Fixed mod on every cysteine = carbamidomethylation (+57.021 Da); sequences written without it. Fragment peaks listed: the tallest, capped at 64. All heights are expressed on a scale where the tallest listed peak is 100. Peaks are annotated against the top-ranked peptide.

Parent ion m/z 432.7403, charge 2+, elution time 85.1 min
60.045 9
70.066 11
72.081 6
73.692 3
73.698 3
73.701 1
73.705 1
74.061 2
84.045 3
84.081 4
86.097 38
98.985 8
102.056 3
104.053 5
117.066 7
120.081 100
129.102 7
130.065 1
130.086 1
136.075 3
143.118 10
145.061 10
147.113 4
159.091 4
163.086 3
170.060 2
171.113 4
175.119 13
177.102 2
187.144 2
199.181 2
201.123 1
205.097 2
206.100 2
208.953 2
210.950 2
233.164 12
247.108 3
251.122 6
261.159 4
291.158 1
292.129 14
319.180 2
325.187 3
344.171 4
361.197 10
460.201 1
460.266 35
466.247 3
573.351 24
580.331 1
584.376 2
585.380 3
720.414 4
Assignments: 175.119 y1 +R; 361.197 y2 +W; 460.266 y3 +V; 573.351 y4 +I; 720.414 y5 +F; 145.061 b2 +SG; 292.129 b3 +F; 344.171 y2-NH3; 60.045 a1; 117.066 a2; 177.102 internal GF-CO; 205.097 internal GF; 233.164 internal FI-CO; 261.159 internal FI; 72.081 imm V; 86.097 imm L/I; 120.081 imm F; 159.091 imm W
Top candidate: SGFIVWR
P(correct): 99%
Lower-ranked matches: -
Modifications: none
Monoisotopic mass: 863.4654 Da
Precursor error: +0.8 ppm
Share of listed intensity explained: 72%
Protein match: RING-type E3 ubiquitin transferase (NEMVEDRAFT_v1g226911, A7S739)
Position in protein: 579-585
Residues the ladder does not order: S1-G2

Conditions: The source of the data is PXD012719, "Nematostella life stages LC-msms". The sample was prepared from Nematostella vectensis. The digesting enzyme was trypsin. Data were collected with HCD fragmentation on Q Exactive.